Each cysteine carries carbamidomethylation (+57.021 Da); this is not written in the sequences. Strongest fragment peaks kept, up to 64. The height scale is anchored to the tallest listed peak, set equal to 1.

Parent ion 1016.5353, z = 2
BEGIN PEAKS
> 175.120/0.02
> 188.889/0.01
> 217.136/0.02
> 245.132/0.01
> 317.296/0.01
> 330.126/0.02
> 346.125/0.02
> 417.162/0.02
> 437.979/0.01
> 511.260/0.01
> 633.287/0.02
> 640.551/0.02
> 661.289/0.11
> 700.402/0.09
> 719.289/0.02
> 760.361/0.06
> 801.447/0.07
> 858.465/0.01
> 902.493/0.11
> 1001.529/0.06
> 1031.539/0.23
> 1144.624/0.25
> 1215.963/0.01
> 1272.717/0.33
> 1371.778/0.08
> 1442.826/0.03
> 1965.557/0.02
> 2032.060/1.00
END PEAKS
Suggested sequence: MLSEEAVKIETTPELVSR (near certain, 99%)
Mods: none
Chemical formula: C87H150N22O31S
Calculated mass: 2031.0558 Da
Precursor mass error: +0.1 ppm
Explained intensity: 94%
Bond coverage: 10 of 17
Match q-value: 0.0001
Source protein: Aconitate hydratase (aco, A0A060HP07)
Residues: 1-18
Organism: Nitrososphaera viennensis
Measured neutral mass: 2031.056 Da
Residues whose order the peaks leave open: M1-L2, S3-E5, P13-S17
Identified fragments: {"175.120": "y1", "700.402": "y6", "801.447": "y7", "902.493": "y8", "1031.539": "y9", "1144.624": "y10", "1272.717": "y11", "1371.778": "y12", "1442.826": "y13", "245.132": "b2", "661.289": "b6", "760.361": "b7", "1001.529": "b9", "217.136": "a2", "2032.060": "precursor", "346.125": "internal-SEE", "417.162": "internal-SEEA"}

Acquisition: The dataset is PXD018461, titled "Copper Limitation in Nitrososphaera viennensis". Sample species: Nitrososphaera viennensis EN76. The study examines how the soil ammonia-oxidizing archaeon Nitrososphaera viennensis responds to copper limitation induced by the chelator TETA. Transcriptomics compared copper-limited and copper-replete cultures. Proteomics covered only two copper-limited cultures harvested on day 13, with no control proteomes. Recorded for this sample: strain: EN76; material: cells; treatment: copper limitation (TETA chelator); time: 13 days; extract: TRIzol protein extract. Digestion was done with trypsin. The data come from Q Exactive Plus. Multiply charged fragments may be listed at their singly charged m/z, since the data were charge-deconvoluted.